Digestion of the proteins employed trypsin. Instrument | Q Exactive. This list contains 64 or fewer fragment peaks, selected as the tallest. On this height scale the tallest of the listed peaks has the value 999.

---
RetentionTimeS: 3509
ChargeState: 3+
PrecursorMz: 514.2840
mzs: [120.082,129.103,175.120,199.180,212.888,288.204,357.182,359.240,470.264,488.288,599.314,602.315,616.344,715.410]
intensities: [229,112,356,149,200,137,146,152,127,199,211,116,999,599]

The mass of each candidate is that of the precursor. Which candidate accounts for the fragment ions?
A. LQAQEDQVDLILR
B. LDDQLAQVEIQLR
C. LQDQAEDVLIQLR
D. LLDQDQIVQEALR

D
Matched b and y ions: 2 for A, 2 for B, 3 for C and 7 for D.

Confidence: firm, 99%
Fragment matches:
175.12  y1
199.18  a2
288.20  y2
359.24  y3
470.26  b4
488.29  y4
599.31  y5-NH3
616.34  y5
715.41  y6